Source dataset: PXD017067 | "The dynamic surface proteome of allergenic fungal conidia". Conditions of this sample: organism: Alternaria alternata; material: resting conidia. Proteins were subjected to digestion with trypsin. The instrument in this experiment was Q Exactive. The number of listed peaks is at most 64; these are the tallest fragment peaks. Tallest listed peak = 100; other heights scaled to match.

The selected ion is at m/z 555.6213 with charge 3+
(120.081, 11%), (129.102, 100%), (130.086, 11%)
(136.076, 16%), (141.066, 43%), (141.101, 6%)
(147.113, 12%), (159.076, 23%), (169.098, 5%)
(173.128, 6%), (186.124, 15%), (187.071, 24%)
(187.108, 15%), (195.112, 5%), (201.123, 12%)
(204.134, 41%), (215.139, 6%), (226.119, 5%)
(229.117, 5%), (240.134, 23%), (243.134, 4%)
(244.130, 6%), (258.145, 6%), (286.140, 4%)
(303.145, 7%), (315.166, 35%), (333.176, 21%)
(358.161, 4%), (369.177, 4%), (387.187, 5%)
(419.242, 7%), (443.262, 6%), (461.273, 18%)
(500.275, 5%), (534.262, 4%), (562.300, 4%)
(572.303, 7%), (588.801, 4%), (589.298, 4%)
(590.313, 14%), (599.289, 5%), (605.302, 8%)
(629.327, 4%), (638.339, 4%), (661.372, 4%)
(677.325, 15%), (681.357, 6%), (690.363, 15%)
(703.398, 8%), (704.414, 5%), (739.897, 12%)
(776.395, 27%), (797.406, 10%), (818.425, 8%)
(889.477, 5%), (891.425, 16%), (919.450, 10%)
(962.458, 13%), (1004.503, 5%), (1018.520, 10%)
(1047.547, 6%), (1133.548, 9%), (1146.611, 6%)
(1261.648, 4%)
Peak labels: 147.113: y1 +K; 204.134: y2 +G; 333.176: y3 +E; 590.313: y6 +GSL; 703.398: y7 +I; 818.425: y8 +D; 186.124: b2 +GK; 962.458: b9; 129.102: y1-H2O; 130.086: y1-NH3; 187.108: y2-NH3; 315.166: y3-H2O; 258.145: y5-H2O^2+; 572.303: y6-H2O; 169.098: b2-NH3; 286.140: int. DIG; 387.187: int. GSLE; 120.081: imm(F)
Best candidate: GKSFDPSKDIGSLEGK
Reliability: fairly high
Chemical formula: C72H117N19O26 | Explained intensity: 43% | From protein: NAD(P)-binding protein (AA0117_g7619, A0A177E1J4) | Residues: 2-17 | Precursor neutral mass: 1663.842 Da | Order not shown by the fragments: G1-K2, S3-K8, G11-L13